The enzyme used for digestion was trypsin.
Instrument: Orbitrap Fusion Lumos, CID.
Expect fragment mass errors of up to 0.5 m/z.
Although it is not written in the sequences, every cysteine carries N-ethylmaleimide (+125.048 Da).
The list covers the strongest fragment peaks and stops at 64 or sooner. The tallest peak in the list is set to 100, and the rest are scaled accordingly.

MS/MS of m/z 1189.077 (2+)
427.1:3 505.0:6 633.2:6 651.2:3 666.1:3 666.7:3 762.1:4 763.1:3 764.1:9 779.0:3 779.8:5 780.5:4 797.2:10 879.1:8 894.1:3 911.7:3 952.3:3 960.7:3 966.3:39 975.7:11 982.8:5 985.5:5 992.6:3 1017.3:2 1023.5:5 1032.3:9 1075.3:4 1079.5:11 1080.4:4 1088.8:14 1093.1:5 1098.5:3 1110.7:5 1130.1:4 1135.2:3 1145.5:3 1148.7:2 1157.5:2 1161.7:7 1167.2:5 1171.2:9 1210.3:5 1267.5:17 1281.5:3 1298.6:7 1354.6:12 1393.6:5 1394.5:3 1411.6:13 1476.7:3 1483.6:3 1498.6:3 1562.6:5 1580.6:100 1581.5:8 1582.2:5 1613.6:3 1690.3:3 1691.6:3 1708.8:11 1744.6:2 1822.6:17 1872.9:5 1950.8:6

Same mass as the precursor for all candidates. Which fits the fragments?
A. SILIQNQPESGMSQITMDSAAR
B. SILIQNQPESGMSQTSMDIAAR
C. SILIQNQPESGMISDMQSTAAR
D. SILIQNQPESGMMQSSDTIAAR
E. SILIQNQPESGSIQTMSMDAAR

(C)
Matched b and y ion counts: 22 for A, 23 for B, 31 for C, 21 for D and 19 for E.

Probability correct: 0.99
Identified fragments: 1580.6 -> y15; 966.3 -> y9; 1267.5 -> y12; 1822.6 -> y17; 1088.8 -> y20(2+); 1411.6 -> b13; 1354.6 -> y13; 1079.5 -> y10; 1708.8 -> y16; 975.7 -> y18(2+); 797.2 -> b7; 1032.3 -> y19(2+); 764.1 -> y7; 879.1 -> y8; 1581.5 -> y15 isotope; 1298.6 -> b12; 1950.8 -> y18; 505.0 -> y5; 633.2 -> y6; 1562.6 -> y15-H2O; 1872.9 -> b17; 1210.3 -> y11; 1393.6 -> b13-H2O; 1023.5 -> b9; 780.5 -> b7-NH3; 1080.4 -> y10 isotope; 1145.5 -> y21(2+); 1281.5 -> b12-NH3; 651.2 -> b6-H2O; 1483.6 -> y14; 1613.6 -> b15; 1691.6 -> y16-NH3; 1498.6 -> b14; 427.1 -> b4; 1744.6 -> b16